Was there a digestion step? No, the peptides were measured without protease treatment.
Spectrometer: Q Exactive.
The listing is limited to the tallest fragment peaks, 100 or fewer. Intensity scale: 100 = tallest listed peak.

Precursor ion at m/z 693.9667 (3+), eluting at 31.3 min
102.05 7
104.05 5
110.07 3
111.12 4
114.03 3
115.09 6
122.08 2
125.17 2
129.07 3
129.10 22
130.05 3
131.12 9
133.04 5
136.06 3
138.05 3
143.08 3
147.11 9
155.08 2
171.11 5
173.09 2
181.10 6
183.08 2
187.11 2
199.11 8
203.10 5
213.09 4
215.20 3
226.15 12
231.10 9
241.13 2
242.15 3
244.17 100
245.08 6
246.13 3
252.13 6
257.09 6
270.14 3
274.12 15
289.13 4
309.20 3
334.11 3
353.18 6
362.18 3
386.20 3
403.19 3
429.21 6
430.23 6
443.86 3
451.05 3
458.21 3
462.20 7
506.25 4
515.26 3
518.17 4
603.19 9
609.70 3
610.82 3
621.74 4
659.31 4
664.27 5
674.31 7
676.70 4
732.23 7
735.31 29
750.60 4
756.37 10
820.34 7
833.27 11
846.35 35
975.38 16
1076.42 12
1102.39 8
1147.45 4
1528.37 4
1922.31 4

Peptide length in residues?
A total of 19 residues.

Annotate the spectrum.
y1 at 147.11, y2 at 244.17, y4 at 430.23, y6 at 674.31, y8 at 846.35, y9 at 975.38, y10 at 1076.42, b2 at 274.12, b6 at 735.31, y1-H2O at 129.10, y2-H2O at 226.15, b8-H2O 2+ at 458.21, a2 at 246.13, TA-H2O internal at 155.08, PT-CO internal at 171.11, TA internal at 173.09, PT-H2O internal at 181.10, PT internal at 199.11, TE-CO internal at 203.10, DP internal at 213.09, TE internal at 231.10, DE internal at 245.08, PTA-H2O internal at 252.13, PTA internal at 270.14, C[+57.0215]K internal at 289.13, DSM internal at 334.11, KDSM internal at 462.20, imm E at 102.05, imm M at 104.05, imm C(cam) at 133.04

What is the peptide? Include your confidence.
LC[+57.0215]KDSMPTATEGDDEADPK
Posterior probability: 0.99